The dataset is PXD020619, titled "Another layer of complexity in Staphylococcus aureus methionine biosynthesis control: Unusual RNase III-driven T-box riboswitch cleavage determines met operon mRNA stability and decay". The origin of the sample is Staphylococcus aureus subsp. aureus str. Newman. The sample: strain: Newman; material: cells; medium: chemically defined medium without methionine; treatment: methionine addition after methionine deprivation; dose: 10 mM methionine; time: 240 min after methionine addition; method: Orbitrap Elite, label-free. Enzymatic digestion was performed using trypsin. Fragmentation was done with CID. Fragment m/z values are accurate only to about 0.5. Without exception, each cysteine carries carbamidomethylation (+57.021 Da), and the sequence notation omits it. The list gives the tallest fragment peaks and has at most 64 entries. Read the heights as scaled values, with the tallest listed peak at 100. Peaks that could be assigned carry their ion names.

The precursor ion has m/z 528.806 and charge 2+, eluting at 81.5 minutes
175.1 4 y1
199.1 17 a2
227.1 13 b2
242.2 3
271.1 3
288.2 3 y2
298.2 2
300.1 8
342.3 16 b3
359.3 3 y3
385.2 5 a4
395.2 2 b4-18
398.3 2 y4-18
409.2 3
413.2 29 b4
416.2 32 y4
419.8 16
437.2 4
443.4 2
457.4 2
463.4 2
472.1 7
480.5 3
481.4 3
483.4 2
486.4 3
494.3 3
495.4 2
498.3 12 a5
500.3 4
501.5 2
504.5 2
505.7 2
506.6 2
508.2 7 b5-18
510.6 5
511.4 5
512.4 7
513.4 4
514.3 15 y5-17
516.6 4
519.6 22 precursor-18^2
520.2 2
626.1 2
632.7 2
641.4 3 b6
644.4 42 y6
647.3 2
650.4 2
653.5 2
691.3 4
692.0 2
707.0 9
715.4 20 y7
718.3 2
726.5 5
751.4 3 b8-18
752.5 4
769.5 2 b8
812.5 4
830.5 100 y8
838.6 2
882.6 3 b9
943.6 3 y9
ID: LLDALN(+0.98)GAIR
Match confidence: 0.98
Lower-ranked matches: none in contention
Modifications: deamidation on N6
Elemental formula: C46H81N13O15
Calculated monoisotopic mass: 1055.5975 Da
Explained intensity: 71%
Cleavages seen: 8 of 9
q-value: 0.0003
Protein's organism: Staphylococcus aureus
Neutral mass: 1055.597 Da
Residues the ladder does not order: L5-N6